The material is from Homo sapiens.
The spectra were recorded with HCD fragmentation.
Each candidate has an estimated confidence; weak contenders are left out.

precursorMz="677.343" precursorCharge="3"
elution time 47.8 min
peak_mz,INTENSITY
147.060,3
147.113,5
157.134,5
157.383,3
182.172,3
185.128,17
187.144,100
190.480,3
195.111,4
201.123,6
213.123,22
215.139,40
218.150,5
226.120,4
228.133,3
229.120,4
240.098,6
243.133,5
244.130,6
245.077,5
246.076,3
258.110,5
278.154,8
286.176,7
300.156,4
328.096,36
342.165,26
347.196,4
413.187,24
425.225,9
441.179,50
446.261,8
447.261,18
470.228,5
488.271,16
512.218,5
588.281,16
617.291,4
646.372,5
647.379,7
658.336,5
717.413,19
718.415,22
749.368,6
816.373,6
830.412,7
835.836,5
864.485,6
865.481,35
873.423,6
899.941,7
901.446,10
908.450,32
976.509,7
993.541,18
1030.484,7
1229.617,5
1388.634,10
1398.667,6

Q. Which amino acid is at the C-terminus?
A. Lysine, i.e. K.

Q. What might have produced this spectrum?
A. TLALDKTEQEALEYFMK, almost certain

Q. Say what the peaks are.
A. a(2) at 187.14, b(2) at 215.14, y(15)^2 at 908.45, y(4) at 588.28, y(11) at 1388.63, y(7) at 901.45, y(3) at 425.23, y(2) at 278.15, b(3) at 286.18, y(6) at 830.41, y(8) at 1030.48, y(15)-NH3^2 at 899.94, y(13)^2 at 816.37, y(1) at 147.11, int. ALD at 300.16

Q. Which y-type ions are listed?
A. y1, y2, y3, y4, y6, y7, y8, y11, y13 and y15.